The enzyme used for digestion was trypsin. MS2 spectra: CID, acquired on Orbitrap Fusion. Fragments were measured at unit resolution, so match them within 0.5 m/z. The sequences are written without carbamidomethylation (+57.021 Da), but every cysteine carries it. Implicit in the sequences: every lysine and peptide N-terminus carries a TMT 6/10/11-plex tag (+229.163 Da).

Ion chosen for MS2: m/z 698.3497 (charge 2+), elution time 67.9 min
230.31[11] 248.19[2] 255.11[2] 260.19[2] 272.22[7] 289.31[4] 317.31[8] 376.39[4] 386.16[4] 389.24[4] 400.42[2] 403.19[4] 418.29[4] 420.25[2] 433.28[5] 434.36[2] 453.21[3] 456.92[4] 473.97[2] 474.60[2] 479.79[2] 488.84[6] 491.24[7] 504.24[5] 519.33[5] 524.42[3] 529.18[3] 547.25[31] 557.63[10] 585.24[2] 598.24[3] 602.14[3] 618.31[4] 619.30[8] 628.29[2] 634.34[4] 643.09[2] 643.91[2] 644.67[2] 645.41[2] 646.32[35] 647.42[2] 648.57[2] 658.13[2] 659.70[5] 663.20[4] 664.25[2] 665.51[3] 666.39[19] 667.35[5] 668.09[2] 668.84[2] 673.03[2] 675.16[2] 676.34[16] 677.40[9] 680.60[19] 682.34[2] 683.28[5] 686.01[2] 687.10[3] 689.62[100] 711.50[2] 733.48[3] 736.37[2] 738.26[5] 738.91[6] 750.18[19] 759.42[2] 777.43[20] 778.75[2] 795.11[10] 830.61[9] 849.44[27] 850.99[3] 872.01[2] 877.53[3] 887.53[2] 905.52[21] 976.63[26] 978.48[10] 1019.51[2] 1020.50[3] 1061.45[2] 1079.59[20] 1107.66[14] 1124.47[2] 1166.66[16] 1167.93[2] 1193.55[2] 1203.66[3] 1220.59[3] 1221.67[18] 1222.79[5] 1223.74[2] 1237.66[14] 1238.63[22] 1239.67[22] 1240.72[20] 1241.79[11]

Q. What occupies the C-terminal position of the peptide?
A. Arginine (R).

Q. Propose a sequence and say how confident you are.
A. STEVMQAMNR
ID confidence: very high
Other contenders: -

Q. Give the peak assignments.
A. y2-NH3+ at 272.22 | b1+ at 317.31 | y3-NH3+ at 403.19 | b2+ at 418.29 | y3+ at 420.25 | y4+ at 491.24 | a3+ at 519.33 | b3-H2O+ at 529.18 | b3+ at 547.25 | a4+ at 618.31 | y5+ at 619.30 | b4+ at 646.32 | b4+ isotope at 647.42 | parent-H2O++ at 689.62 | y6+ at 750.18 | b5+ at 777.43 | y7+ at 849.44 | a6+ at 877.53 | b6+ at 905.52 | b7+ at 976.63 | y8+ at 978.48 | y9+ at 1079.59 | b8+ at 1107.66 | b9-H2O+ at 1203.66 | b9+ at 1221.67 | b9+ isotope at 1222.79

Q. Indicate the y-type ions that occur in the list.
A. y3, y4, y5, y6, y7, y8 and y9.

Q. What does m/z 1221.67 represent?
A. The signal at m/z 1221.67 is annotated b9+: the first 9 residues (STEVMQAMN), charge 1+.

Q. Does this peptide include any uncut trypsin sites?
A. No site was missed.